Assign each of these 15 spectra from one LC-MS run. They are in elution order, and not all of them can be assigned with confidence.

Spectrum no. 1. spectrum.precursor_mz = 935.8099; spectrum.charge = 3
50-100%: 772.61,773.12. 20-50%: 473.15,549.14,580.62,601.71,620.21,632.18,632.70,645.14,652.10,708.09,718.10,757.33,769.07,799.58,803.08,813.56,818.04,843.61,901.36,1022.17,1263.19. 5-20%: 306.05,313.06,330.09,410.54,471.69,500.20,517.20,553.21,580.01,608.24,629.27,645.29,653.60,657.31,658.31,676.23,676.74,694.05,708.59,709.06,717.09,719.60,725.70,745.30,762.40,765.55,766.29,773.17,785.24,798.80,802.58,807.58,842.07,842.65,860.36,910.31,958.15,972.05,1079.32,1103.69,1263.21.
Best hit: unidentified

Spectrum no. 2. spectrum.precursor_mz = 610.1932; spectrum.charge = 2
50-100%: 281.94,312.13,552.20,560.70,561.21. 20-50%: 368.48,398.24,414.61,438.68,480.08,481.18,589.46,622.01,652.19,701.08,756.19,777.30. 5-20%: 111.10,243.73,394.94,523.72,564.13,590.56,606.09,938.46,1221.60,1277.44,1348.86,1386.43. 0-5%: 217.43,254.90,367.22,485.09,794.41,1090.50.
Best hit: no confident match

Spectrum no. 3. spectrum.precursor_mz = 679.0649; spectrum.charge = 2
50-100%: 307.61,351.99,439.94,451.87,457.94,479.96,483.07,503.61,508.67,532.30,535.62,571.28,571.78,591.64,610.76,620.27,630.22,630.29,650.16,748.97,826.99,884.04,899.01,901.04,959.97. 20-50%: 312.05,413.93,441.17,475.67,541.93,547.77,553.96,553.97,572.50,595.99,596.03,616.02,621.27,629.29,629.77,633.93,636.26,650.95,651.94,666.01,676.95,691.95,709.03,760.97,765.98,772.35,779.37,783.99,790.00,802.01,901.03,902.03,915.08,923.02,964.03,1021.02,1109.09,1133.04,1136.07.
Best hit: unassigned

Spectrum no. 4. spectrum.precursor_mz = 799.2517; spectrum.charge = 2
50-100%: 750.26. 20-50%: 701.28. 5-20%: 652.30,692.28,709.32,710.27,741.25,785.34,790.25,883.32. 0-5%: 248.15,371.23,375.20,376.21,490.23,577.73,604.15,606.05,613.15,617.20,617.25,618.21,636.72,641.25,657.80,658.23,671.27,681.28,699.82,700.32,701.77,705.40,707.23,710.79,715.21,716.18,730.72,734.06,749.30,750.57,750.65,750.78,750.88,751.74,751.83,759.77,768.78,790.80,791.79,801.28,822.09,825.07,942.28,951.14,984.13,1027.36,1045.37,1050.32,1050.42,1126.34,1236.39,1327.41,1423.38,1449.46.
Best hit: no peptide assigned

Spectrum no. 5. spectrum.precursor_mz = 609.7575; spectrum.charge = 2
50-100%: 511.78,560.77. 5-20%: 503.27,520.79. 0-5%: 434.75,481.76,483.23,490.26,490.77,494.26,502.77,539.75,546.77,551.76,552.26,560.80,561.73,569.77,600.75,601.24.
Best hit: LS[Phospho]EDNELYR
P(correct): 25%
Lower-ranked matches: LSEDNELY[Phospho]R (prob. 10%)
Marked peaks for the leading candidate:
| m/z | ion |
|---|---|
| 560.77 | p-H3PO4^2 |
| 600.75 | p-H2O^2 |
| 601.24 | p-NH3^2 |

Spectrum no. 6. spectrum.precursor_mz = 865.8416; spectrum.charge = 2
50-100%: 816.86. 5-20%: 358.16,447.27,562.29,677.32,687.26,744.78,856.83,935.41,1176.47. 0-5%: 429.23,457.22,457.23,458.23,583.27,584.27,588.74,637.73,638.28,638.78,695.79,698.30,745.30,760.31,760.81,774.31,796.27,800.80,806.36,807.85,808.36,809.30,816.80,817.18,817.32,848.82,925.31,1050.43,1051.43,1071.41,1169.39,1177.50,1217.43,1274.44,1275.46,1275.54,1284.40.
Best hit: none found

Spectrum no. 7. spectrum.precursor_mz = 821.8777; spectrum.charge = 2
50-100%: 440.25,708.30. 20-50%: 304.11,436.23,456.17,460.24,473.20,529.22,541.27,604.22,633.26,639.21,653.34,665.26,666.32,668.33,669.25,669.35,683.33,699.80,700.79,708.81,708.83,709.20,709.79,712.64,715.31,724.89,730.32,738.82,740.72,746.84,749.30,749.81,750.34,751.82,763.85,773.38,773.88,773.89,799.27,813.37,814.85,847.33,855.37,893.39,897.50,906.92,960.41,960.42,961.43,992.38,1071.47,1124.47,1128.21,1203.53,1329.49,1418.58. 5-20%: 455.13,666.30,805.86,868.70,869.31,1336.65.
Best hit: no confident match

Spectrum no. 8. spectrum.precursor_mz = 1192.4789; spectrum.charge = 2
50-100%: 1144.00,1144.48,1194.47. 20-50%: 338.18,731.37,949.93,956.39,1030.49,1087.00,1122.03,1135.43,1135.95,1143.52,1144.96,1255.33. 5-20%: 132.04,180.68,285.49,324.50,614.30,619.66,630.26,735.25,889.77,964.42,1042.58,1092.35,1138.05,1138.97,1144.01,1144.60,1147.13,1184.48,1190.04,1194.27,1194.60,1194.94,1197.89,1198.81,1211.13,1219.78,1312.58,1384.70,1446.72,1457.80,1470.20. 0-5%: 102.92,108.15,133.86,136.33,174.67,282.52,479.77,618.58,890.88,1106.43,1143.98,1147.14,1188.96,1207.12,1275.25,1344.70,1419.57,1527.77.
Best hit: unassigned

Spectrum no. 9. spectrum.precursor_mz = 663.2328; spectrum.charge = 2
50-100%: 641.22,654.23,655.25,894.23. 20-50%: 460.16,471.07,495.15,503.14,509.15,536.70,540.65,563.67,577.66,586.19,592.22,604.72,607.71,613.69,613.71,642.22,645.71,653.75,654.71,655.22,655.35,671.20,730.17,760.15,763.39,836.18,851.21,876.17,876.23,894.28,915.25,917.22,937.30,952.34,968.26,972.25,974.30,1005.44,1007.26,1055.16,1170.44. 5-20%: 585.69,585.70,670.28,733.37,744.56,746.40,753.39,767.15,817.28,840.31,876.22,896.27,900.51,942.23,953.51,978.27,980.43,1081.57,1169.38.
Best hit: unidentified

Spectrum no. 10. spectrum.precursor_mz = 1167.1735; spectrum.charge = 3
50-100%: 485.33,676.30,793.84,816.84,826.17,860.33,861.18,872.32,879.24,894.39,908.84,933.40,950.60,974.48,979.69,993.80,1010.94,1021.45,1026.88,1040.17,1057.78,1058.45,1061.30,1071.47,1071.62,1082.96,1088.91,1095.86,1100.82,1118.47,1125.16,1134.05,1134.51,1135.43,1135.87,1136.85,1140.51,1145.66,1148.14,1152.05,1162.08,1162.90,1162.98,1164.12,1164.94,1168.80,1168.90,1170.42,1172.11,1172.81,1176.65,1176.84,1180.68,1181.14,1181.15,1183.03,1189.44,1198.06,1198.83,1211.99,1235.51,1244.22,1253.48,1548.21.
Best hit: no confident match

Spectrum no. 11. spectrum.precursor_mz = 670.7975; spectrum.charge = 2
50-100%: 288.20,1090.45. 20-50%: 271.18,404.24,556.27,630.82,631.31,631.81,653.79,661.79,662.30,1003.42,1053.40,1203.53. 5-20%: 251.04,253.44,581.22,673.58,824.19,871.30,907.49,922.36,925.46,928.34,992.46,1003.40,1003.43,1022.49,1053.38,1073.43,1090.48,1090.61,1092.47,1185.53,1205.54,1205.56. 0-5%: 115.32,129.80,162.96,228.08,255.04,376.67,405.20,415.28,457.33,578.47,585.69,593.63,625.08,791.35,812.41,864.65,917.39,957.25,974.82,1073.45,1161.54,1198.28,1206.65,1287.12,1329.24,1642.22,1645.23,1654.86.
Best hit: HISDLY[Phospho]EDLR
P(correct): 55%
Marked peaks:
| m/z | ion |
|---|---|
| 288.20 | y2 |
| 1003.42 | y7 |
| 1090.45 | y8 |
| 1203.53 | y9 |
| 1053.40 | b8 |
| 271.18 | y2-NH3 |
| 1073.43 | y8-NH3 |
| 1185.53 | y9-H2O |

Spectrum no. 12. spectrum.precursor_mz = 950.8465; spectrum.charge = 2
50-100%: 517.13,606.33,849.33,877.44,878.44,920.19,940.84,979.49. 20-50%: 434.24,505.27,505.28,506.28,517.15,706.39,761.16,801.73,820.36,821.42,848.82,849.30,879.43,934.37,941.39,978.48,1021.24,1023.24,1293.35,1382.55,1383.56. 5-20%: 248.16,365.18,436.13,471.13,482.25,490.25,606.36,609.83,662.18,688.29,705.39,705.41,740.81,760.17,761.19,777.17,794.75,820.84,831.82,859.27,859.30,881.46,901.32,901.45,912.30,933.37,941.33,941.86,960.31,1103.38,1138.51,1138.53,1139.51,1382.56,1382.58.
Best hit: unidentified

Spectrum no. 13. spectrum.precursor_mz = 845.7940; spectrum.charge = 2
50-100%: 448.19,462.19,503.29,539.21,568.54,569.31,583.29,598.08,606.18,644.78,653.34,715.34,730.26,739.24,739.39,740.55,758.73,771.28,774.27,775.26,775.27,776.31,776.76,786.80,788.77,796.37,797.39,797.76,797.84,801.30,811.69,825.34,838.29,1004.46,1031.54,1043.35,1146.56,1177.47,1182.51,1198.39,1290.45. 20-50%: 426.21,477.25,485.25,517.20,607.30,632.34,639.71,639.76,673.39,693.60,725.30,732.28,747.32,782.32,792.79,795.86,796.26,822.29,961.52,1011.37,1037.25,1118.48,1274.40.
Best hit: unassigned

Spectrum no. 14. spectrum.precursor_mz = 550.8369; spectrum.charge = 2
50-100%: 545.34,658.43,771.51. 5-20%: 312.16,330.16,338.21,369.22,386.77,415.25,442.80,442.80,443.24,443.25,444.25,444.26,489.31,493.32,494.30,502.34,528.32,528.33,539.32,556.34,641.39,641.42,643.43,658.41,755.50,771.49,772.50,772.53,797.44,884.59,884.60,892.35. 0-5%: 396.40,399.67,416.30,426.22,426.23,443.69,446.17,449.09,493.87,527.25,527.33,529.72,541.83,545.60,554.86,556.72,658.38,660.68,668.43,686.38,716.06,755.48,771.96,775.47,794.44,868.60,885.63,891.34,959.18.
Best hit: ESIILKLER
P(correct): 65%
Marked peaks:
| m/z | ion |
|---|---|
| 545.34 | y4 |
| 658.43 | y5 |
| 771.51 | y6 |
| 884.59 | y7 |
| 442.80 | y7^2 |
| 330.16 | b3 |
| 443.25 | b4 |
| 556.34 | b5 |
| 527.33 | y4-H2O |
| 528.32 | y4-NH3 |
| 641.39 | y5-NH3 |
| 312.16 | b3-H2O |
| 415.25 | a4 |
| 541.83 | p-H2O^2 |

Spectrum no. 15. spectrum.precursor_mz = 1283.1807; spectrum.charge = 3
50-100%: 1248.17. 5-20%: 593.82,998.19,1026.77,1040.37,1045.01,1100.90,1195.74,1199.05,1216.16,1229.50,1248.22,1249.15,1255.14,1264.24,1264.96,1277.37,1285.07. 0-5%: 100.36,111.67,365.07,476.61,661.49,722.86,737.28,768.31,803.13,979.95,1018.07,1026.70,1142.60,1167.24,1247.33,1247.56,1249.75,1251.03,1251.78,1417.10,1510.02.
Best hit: unidentified

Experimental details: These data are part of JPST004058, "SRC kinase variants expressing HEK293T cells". The biological material was derived from Homo sapiens. Experimental condition: strain: HEK293T; material: cell lysate; extract: TiO2 phosphopeptide enrichment. The protease here was trypsin.